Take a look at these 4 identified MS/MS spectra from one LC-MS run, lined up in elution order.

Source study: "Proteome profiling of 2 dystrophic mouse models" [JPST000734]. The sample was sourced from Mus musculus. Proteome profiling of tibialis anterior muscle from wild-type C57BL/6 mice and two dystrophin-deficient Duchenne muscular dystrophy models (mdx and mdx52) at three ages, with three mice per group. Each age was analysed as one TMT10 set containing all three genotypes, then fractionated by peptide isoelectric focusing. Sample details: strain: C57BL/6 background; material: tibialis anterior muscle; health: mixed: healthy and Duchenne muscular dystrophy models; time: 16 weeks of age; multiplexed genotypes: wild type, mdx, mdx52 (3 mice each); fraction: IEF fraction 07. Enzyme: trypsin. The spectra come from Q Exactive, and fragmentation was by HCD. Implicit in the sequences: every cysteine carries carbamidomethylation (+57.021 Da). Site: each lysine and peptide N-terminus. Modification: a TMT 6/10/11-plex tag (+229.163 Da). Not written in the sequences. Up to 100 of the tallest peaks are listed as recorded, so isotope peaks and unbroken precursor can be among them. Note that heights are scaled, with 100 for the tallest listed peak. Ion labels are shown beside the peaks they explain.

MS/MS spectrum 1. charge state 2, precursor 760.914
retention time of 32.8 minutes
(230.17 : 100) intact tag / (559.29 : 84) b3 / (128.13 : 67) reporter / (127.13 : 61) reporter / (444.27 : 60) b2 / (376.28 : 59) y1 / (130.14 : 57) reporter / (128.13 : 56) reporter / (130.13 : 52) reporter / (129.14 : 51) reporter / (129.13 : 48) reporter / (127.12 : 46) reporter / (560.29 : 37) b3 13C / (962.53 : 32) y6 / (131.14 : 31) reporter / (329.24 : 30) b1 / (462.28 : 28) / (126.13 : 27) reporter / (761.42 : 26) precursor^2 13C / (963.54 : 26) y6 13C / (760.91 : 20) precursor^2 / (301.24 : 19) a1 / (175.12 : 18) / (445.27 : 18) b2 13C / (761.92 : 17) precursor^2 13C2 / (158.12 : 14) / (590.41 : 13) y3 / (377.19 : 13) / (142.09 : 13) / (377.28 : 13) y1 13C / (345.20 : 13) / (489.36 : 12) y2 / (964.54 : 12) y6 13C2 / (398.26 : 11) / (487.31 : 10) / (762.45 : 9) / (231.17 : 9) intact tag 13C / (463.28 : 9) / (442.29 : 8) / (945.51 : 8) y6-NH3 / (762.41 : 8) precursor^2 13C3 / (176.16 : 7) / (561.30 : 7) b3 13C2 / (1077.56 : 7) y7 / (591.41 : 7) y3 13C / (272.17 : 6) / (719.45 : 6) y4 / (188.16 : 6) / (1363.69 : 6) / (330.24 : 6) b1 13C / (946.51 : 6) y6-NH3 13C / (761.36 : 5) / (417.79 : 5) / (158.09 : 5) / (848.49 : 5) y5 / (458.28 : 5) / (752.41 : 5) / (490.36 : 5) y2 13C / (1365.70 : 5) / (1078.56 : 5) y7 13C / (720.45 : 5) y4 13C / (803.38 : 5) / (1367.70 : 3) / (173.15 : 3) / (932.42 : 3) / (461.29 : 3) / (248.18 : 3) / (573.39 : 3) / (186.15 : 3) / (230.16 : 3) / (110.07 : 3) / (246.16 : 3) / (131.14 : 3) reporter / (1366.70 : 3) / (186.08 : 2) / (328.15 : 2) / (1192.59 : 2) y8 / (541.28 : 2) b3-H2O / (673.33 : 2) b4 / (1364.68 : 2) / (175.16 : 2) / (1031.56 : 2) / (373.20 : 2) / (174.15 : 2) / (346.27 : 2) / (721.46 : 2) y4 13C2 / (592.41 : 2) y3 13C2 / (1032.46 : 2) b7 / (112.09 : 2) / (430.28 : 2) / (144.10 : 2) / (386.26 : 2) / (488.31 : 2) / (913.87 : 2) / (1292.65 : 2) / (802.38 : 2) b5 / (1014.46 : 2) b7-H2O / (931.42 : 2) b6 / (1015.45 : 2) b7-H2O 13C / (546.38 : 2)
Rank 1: VDDNEETIK
Match probability: 99%
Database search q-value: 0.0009
Taxon: Mus musculus

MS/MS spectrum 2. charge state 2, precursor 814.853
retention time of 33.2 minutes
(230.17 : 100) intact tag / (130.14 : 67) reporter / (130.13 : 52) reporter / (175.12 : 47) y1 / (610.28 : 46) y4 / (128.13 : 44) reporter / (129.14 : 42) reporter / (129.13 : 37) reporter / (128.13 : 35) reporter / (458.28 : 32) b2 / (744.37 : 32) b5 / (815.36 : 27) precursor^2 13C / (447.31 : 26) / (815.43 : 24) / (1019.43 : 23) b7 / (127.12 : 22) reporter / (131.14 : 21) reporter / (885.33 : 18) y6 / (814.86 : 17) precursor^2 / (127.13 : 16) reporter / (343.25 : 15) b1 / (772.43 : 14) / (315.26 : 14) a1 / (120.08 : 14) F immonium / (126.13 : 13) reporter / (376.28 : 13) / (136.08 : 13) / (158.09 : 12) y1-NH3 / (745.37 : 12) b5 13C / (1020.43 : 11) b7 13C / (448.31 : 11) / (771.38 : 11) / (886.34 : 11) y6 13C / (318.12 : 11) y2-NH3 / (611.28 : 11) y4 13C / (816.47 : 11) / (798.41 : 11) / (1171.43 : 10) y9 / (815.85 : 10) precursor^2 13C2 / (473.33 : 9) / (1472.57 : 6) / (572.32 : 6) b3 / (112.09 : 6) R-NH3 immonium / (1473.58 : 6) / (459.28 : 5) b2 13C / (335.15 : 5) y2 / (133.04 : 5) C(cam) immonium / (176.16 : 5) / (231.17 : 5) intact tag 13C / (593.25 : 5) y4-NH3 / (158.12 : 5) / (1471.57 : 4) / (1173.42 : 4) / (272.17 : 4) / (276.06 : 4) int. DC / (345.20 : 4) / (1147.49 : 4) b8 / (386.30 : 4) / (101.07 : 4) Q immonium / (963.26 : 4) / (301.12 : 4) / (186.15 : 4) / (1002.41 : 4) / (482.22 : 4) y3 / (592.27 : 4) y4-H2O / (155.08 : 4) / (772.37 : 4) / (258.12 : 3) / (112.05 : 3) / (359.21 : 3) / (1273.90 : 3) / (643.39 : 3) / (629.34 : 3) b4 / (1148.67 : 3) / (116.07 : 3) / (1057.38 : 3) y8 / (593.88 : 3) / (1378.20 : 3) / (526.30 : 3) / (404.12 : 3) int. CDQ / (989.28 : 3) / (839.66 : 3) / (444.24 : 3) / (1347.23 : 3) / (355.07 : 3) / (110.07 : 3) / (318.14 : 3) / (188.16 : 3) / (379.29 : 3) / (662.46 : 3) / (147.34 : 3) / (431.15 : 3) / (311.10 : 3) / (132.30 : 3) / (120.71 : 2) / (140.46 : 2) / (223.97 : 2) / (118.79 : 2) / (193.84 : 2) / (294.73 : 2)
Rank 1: LDNGDCDQFCR
Match probability: 99%
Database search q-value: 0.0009
Taxon: Mus musculus

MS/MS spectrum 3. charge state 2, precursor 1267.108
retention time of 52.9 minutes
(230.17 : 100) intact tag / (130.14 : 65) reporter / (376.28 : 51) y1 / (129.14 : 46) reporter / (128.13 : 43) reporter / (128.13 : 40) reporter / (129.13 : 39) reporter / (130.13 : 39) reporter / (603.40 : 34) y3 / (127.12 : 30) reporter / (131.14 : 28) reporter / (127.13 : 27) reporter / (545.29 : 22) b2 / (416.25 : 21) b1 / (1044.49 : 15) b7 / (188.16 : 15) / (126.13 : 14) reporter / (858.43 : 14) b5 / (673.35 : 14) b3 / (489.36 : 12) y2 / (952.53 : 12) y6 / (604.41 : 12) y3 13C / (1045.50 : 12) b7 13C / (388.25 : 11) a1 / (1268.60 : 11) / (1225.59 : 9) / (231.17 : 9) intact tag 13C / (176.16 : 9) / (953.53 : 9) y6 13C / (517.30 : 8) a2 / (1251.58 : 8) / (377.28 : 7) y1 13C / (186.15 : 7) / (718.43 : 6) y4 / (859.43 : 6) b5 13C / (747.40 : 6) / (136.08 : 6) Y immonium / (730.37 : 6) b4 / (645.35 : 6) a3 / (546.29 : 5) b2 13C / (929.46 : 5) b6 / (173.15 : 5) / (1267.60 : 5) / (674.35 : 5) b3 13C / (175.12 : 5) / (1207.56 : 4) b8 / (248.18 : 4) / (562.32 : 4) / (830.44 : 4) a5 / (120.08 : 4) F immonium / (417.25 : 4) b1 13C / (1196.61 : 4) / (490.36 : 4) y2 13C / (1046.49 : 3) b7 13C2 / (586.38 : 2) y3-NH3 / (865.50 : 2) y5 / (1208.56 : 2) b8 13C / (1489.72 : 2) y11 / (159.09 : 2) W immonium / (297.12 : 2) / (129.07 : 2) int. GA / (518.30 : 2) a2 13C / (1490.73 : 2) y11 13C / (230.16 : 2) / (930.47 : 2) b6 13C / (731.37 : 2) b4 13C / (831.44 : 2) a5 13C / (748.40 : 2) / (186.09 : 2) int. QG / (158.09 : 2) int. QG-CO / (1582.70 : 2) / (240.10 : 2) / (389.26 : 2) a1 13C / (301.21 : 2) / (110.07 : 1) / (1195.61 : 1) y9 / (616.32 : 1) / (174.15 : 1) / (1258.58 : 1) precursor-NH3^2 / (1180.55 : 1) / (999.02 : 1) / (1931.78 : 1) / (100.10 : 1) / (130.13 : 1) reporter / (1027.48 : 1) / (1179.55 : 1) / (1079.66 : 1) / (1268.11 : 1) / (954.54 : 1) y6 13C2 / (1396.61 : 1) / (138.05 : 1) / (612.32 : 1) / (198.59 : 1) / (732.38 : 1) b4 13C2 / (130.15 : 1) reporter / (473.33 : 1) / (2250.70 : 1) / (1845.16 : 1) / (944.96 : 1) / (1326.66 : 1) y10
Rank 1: WEQGQADYMGADSFDNIK
Match probability: 99%
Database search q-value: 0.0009
Taxon: Mus musculus

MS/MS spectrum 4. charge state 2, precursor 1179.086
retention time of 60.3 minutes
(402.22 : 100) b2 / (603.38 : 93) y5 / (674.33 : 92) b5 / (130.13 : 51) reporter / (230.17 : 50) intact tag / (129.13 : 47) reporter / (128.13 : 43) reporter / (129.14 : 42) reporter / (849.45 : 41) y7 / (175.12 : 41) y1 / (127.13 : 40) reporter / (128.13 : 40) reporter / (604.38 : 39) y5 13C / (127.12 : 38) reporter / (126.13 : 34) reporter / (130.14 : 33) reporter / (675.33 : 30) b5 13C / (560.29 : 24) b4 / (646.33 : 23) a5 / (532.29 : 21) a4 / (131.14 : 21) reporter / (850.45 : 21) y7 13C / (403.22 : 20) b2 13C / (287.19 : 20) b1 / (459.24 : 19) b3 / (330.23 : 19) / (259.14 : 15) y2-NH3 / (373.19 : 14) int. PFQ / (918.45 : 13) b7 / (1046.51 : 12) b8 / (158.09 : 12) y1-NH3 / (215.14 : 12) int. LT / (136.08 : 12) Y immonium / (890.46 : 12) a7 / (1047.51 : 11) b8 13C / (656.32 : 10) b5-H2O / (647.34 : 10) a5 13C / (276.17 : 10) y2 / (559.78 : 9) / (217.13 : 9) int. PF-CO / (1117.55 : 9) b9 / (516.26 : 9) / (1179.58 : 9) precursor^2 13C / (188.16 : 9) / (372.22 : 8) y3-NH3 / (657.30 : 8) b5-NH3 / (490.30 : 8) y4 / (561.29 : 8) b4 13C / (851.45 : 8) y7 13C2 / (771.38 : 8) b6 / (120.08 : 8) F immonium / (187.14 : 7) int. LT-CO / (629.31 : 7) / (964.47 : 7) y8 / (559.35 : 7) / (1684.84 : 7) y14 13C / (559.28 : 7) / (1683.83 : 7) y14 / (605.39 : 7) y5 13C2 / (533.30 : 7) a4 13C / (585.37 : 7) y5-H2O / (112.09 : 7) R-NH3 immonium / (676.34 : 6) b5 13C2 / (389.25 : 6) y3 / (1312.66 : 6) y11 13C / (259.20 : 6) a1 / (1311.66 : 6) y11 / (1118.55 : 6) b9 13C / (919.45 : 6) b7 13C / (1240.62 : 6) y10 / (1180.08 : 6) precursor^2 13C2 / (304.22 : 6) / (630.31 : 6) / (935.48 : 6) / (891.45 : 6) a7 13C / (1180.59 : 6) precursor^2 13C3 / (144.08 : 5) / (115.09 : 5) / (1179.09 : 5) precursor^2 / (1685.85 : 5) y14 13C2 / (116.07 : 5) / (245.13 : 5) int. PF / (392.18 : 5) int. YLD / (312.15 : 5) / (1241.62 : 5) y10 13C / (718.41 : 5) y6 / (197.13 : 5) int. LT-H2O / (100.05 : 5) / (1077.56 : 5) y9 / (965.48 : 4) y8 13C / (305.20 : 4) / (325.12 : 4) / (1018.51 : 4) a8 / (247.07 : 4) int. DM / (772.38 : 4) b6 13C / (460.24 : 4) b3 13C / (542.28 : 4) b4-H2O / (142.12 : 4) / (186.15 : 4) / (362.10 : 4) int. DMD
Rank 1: GDGTNPFQAYLDMDLTLTR
Match probability: 99%
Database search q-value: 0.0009
Taxon: Mus musculus